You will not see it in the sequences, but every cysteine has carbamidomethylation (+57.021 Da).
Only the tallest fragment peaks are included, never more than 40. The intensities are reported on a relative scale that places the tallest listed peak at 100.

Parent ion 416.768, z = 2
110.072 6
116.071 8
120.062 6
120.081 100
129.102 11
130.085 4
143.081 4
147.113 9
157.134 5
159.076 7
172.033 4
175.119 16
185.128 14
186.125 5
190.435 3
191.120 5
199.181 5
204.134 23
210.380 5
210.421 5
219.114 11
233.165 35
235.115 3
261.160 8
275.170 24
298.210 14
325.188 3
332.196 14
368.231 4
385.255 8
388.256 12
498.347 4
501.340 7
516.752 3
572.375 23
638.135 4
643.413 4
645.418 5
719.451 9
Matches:
1. IFALLAGK (99%)
Calculated monoisotopic mass: 831.5218 Da | Backbone bonds with an ion: 7 of 7 | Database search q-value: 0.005 | Source protein: Nuclear pore complex protein Nup98-Nup96 (Nup98, P49793) | Residues: 1397-1404 | Organism: Rattus norvegicus | Residues whose order the peaks leave open: none
Explained peaks: 120.08: immonium F; 233.17: a2; 275.17: y3; 204.13: y2; 572.38: y6; 298.21: int ALL; 185.13: int AL; 332.20: b3; 388.26: y4; 219.11: int FA; 129.10: y1-H2O; 719.45: y7; 147.11: y1; 261.16: b2; 501.34: y5; 186.13: y2-H2O; 191.12: int FA-CO; 157.13: int AL-CO; 130.09: y1-NH3

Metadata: Biological source: Rattus norvegicus. Experimental condition: material: primary hippocampal neurons, immunoprecipitate; time: 10 days in vitro. Enzyme used for proteolysis: trypsin. The peptides were measured on Q Exactive HF-X. Note that fragments of known charge are reported as if singly charged.